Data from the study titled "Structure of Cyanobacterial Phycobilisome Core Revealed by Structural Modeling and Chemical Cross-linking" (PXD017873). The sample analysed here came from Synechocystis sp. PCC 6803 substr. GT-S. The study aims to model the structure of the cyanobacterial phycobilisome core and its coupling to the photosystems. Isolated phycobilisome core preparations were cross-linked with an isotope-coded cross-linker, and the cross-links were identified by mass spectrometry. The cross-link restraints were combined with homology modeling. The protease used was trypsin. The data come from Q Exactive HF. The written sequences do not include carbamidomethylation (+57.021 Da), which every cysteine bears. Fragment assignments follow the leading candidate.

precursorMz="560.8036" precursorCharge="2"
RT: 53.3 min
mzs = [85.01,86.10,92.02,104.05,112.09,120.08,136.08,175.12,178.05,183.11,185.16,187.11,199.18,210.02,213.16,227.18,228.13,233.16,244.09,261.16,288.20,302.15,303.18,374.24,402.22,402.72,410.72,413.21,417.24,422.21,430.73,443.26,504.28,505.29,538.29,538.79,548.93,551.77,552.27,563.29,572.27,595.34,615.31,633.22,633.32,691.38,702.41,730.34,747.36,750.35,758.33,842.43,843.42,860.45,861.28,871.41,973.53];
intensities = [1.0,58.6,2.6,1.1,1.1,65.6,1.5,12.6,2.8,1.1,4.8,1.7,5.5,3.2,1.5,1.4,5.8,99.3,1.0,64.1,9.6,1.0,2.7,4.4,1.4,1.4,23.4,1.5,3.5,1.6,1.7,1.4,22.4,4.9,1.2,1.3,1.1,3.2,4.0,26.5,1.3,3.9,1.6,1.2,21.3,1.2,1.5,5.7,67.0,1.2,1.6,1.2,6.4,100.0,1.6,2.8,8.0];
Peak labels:
175.12  y1 +R
288.20  y2 +L
417.24  y3 +E
504.28  y4 +S
633.32  y5 +E
747.36  y6 +N
860.45  y7 +L
430.73  y7(2+)
973.53  y8 +L
261.16  b2 +FL
374.24  b3 +L
615.31  y5-H2O
730.34  y6-NH3
842.43  y7-H2O
843.42  y7-NH3
422.21  y7-NH3(2+)
233.16  a2
199.18  internal-LL-CO
227.18  internal-LL
228.13  internal-LN
244.09  internal-NE
86.10  imm L/I
112.09  imm R-NH3
120.08  imm F
Peptide matches: {"FLLNESELR": "99%"}
Mods: none | Formula: C50H81N13O16 | Calculated monoisotopic mass: 1119.5924 Da | Bond coverage: 8 of 8 | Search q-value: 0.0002 | Protein's organism: Synechocystis sp. | Measured neutral mass: 1119.593 Da | Order taken from the database: none